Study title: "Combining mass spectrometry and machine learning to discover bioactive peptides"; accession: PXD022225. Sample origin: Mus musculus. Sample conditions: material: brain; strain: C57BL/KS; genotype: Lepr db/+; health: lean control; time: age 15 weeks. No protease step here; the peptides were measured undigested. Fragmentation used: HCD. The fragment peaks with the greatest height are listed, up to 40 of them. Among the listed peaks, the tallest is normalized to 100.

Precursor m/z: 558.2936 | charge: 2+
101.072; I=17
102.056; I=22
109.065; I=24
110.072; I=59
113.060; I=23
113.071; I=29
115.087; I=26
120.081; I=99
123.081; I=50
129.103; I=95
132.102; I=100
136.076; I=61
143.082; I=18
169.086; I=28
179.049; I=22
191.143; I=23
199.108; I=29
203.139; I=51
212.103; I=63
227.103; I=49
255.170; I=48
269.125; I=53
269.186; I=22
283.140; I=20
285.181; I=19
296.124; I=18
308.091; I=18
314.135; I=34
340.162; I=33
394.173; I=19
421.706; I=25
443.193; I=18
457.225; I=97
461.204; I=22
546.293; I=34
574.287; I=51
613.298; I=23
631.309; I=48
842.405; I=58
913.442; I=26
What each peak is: y1 +L = 132.102, y2 +A = 203.139, b2 +PE = 227.103, b3 +S = 314.135, b4 +F = 461.204, b5 +L = 574.287, b6 +G = 631.309, b8 +PN = 842.405, b9 +A = 913.442, b3-H2O = 296.124, b4-H2O = 443.193, b6-H2O = 613.298, a2 = 199.108, a5 = 546.293, internal-GPN = 269.125, internal-PNA = 283.140, internal-GPNA = 340.162, imm E = 102.056, imm F = 120.081
Ranking:
1) PESFLGPNAAL (0.99)
Modifications: none | Elemental formula: C51H78N12O16 | Calculated monoisotopic mass: 1114.5659 Da | Error: +6.1 ppm | Intensity explained: 50% | Bond coverage: 8 of 10 | Stretches of unproven order: P1-E2, P7-N8